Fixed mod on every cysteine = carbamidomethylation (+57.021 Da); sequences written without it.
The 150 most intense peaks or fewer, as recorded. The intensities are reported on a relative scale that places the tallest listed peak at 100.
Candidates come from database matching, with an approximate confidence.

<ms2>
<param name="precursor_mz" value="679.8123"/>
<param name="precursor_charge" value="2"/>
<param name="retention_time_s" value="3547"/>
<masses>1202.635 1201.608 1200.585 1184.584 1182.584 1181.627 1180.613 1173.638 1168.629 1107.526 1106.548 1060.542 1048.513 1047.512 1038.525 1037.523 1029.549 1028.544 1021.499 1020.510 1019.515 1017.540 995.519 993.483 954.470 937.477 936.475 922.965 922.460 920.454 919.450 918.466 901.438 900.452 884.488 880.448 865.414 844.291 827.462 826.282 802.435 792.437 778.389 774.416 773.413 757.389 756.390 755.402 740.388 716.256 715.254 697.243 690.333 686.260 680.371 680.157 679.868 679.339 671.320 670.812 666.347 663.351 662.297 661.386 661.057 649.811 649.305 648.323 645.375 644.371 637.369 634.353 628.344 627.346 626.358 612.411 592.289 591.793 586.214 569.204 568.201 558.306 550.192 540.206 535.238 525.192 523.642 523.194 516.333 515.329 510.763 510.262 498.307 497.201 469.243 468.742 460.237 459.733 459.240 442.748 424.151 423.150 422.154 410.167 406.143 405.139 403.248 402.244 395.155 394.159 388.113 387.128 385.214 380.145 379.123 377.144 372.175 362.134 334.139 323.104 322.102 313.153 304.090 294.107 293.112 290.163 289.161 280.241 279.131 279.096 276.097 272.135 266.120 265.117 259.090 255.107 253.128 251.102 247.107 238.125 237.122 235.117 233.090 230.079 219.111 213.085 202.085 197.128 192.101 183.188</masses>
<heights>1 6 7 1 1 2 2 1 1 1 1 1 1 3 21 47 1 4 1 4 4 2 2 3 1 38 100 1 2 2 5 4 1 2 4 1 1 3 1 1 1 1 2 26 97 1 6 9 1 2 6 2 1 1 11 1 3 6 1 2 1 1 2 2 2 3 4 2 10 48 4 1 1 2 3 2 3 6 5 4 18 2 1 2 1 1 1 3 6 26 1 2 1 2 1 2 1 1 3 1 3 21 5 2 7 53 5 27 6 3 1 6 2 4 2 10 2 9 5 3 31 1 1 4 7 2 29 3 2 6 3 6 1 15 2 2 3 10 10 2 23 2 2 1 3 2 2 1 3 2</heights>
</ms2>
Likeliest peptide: [Carbamyl]-DYTYEELLNR (near certain, 99%)
Mass error: -3.7 ppm; Explained intensity: 80%; Cleavages seen: 8 of 9; Protein: Eukaryotic translation initiation factor 2 subunit 2 (EIF2S2, P20042); Location: 173-182; Organism: Homo sapiens; Neutral mass: 1357.610 Da; Stretches of unproven order: N9-R10
Fragment matches: 237.122 int. YT-28, 238.125 int. YT-28 13C, 247.107 int. YT-18, 259.090 int. EE, 265.117 int. YT, 266.120 int. YT 13C, 272.135 y2-17, 289.161 y2, 290.163 y2 13C, 293.112 int. YE, 294.107 a2, 304.090 b2-18, 322.102 b2, 323.104 b2 13C, 372.175 int. EEL, 385.214 y3-17, 394.159 int. TYE, 395.155 a3, 402.244 y3, 403.248 y3 13C, 405.139 b3-18, 406.143 b3-18 13C, 422.154 int. YEE, 423.150 b3, 424.151 b3 13C, 459.733 y7-18^2+, 460.237 y7-18^2+ 13C, 468.742 y7^2+, 469.243 y7^2+ 13C, 498.307 y4-17, 510.262 y8-18^2+, 510.763 y8-18^2+ 13C, 515.329 y4, 516.333 y4 13C, 535.238 int. YEEL, 568.201 b4-18, 569.204 b4-18 13C, 586.214 b4, 591.793 y9-18^2+, 592.289 y9-18^2+ 13C, 626.358 y5-18, 627.346 y5-17, 628.344 y5-17 13C, 644.371 y5, 645.375 y5 13C, 670.812 precursor-18^2+, 697.243 b5-18, 715.254 b5, 716.256 b5 13C, 755.402 y6-18, 756.390 y6-17, 757.389 y6-17 13C, 773.413 y6, 774.416 y6 13C, 826.282 b6-18, 844.291 b6, 918.466 y7-18, 919.450 y7-17, 920.454 y7-17 13C, 936.475 y7, 937.477 y7 13C, 1019.515 y8-18, 1020.510 y8-18 13C, 1037.523 y8, 1038.525 y8 13C, 1182.584 y9-18, 1200.585 y9

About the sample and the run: Organism: Homo sapiens. Sample conditions: strain: BT-474; material: cultured breast cancer cells; extract: full proteome, hydrophilic strong anion exchange fractionation; fraction: 23. Protease: trypsin. Fragmentation type: HCD.